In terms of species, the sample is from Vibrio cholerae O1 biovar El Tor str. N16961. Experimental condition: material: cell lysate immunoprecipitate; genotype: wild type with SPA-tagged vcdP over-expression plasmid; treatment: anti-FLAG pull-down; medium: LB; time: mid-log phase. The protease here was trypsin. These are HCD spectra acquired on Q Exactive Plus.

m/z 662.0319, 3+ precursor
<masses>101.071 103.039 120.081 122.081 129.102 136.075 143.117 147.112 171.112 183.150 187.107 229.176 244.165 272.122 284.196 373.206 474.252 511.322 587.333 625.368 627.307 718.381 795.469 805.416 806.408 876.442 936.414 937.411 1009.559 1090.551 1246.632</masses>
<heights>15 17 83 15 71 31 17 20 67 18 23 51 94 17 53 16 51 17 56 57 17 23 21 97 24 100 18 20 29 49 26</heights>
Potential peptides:
1. VAIVGAGGIGVDVASMLTEPK [99%]
Elemental formula: C87H150N22O28S
Precursor mass error: +1.4 ppm
Intensity explained: 75%
Backbone bonds with an ion: 16 of 20
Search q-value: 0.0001
Protein match: 2,4-dienoyl-CoA reductase (VC_1993, Q9KQK5)
Position in protein: 497-517
Neutral mass: 1983.074 Da
Residues whose order the peaks leave open: V1-A2, V4-A6
Ions assigned:
| m/z | ion |
|---|---|
| 147.11 | y1 |
| 244.17 | y2 |
| 373.21 | y3 |
| 187.11 | y3++ |
| 474.25 | y4 |
| 587.33 | y5 |
| 718.38 | y6 |
| 805.42 | y7 |
| 876.44 | y8 |
| 1090.55 | y10 |
| 1246.63 | y12 |
| 171.11 | b2 |
| 284.20 | b3 |
| 511.32 | b6 |
| 625.37 | b8 |
| 795.47 | b10 |
| 1009.56 | b12 |
| 129.10 | y1-H2O |
| 143.12 | a2 |
| 272.12 | internal GVD |